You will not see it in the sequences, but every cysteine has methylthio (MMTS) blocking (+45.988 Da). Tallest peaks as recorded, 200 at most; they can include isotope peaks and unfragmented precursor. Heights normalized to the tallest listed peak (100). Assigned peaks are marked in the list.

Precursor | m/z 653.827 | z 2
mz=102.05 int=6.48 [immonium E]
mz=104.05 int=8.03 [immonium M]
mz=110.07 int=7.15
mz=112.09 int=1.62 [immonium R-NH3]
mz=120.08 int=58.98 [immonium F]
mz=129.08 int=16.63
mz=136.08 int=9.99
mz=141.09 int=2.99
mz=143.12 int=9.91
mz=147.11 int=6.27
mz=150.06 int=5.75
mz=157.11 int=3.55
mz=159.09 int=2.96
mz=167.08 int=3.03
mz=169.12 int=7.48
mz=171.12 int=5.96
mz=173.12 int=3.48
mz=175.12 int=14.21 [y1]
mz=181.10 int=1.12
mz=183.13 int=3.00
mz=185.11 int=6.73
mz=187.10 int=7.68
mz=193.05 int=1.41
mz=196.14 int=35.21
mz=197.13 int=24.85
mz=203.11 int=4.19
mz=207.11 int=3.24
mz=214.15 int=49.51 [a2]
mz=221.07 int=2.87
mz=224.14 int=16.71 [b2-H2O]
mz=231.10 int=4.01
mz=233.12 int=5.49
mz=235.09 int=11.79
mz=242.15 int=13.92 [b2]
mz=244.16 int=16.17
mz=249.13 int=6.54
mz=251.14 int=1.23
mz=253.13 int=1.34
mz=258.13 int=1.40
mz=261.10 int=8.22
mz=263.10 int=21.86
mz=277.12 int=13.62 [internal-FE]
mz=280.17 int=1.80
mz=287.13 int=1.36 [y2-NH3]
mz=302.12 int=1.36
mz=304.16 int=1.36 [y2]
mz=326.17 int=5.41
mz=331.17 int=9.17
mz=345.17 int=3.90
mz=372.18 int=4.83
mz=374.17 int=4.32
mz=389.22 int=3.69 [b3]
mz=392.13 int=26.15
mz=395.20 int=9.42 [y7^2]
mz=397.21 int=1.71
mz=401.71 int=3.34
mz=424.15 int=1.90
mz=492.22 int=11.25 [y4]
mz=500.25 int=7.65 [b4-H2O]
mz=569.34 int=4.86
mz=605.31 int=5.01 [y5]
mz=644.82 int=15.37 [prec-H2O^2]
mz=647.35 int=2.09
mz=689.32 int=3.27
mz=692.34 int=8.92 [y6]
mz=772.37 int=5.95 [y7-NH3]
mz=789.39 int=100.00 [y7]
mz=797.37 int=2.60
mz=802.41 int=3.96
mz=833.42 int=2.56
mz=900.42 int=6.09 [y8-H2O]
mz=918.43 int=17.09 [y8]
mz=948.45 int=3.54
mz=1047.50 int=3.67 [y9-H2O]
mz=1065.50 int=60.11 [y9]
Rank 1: QIFEPSLGMER
How sure: confident, 99%
Formula: C57H91N15O18S | Calculated monoisotopic mass: 1305.6387 Da | Share of listed intensity explained: 56% | Cleavages seen: 8 of 10 | Source protein: Calponin-1 (CNN1, P26932) | Position in protein: 227-237 | Order taken from the database: Q1-I2, G8-M9

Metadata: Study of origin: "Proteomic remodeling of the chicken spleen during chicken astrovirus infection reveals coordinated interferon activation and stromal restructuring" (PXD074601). The specimen is from Gallus gallus. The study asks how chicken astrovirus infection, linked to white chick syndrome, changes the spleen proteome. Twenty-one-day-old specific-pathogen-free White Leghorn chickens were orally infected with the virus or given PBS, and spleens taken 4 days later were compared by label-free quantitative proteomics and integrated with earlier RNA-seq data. Conditions of this sample: strain: specific-pathogen-free White Leghorn; material: spleen; time: 4 days post-infection. Digestion was done with trypsin. Acquisition was done on Q Exactive.